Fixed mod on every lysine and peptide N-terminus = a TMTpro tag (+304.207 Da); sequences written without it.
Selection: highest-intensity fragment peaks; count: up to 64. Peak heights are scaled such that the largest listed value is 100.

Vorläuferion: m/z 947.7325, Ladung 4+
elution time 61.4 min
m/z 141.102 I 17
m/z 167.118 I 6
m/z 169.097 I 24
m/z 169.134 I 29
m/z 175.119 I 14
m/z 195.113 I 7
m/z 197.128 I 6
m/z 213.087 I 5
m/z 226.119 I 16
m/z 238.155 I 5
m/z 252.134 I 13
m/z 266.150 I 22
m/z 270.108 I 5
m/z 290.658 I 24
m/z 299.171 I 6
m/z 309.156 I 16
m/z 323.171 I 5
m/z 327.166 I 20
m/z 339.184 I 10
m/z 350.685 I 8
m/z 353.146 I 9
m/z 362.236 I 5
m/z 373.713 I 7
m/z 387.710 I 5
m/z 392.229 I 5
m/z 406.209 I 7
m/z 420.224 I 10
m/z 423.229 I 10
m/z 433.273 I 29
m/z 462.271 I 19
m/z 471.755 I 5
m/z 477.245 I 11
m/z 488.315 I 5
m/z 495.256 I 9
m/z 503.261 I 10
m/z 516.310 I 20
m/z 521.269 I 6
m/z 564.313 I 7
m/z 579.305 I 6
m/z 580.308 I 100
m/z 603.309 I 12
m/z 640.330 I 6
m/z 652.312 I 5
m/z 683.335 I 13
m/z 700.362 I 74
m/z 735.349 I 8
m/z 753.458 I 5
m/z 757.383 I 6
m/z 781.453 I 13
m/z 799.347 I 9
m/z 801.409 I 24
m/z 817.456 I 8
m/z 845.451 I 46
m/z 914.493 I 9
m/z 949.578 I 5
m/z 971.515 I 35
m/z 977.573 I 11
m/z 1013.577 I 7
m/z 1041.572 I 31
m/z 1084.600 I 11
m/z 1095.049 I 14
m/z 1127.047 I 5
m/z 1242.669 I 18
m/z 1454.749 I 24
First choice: GAM(ox)PPAPVPAGTPAPPGPATMM(ox)PDGTLGLTPPTTER
Match probability: 45%
Runners-up: GAM(ox)PPAPVPAGTPAPPGPATM(ox)MPDGTLGLTPPTTER, 40%
Neutral mass: 3786.901 Da
Fragment annotation, assuming the first:
m/z 141.102 I 17 "PA-CO internal"
m/z 167.118 I 6 "PP-CO internal"
m/z 169.097 I 24 "PA internal"
m/z 169.134 I 29 "PV-CO internal"
m/z 175.119 I 14 "y(1)"
m/z 195.113 I 7 "PP internal"
m/z 197.128 I 6 "PV internal"
m/z 213.087 I 5 "PD internal"
m/z 226.119 I 16 "PAG internal"
m/z 238.155 I 5 "none"
m/z 252.134 I 13 "PPG internal"
m/z 266.150 I 22 "PPA internal"
m/z 270.108 I 5 "PDG internal"
m/z 290.658 I 24 "none"
m/z 299.171 I 6 "none"
m/z 309.156 I 16 "none"
m/z 323.171 I 5 "APPG internal"
m/z 327.166 I 20 "PAGT internal"
m/z 339.184 I 10 "none"
m/z 350.685 I 8 "y(6)^2+"
m/z 353.146 I 9 "none"
m/z 362.236 I 5 "b(1)"
m/z 373.713 I 7 "none"
m/z 387.710 I 5 "none"
m/z 392.229 I 5 "none"
m/z 406.209 I 7 "none"
m/z 420.224 I 10 "PAPPG internal"
m/z 423.229 I 10 "none"
m/z 433.273 I 29 "b(2)"
m/z 462.271 I 19 "PPAPV internal"
m/z 471.755 I 5 "none"
m/z 477.245 I 11 "none"
m/z 488.315 I 5 "none"
m/z 495.256 I 9 "PAGTPA internal"
m/z 503.261 I 10 "none"
m/z 516.310 I 20 "b(3)-CH4SO"
m/z 521.269 I 6 "PPGPAT internal"
m/z 564.313 I 7 "none"
m/z 579.305 I 6 "none"
m/z 580.308 I 100 "b(3)"
m/z 603.309 I 12 "y(5)"
m/z 640.330 I 6 "none"
m/z 652.312 I 5 "none"
m/z 683.335 I 13 "y(6)-NH3"
m/z 700.362 I 74 "y(6)"
m/z 735.349 I 8 "none"
m/z 753.458 I 5 "none"
m/z 757.383 I 6 "none"
m/z 781.453 I 13 "b(6)-CH4SO"
m/z 799.347 I 9 "none"
m/z 801.409 I 24 "y(7)"
m/z 817.456 I 8 "a(6)"
m/z 845.451 I 46 "b(6)"
m/z 914.493 I 9 "y(8)"
m/z 949.578 I 5 "none"
m/z 971.515 I 35 "y(9)"
m/z 977.573 I 11 "b(8)-CH4SO"
m/z 1013.577 I 7 "a(8)"
m/z 1041.572 I 31 "b(8)"
m/z 1084.600 I 11 "y(10)"
m/z 1095.049 I 14 "y(22)-CH4SO^2+"
m/z 1127.047 I 5 "y(22)^2+"
m/z 1242.669 I 18 "y(12)"
m/z 1454.749 I 24 "y(14)"

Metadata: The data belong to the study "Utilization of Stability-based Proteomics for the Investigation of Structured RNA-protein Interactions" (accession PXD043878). The sample derives from Homo sapiens. The sample: strain: LNCaP; material: nuclear lysate. Digestion of the proteins employed trypsin. Mass spectrometer: Orbitrap Exploris 480. Fragmentation method: HCD.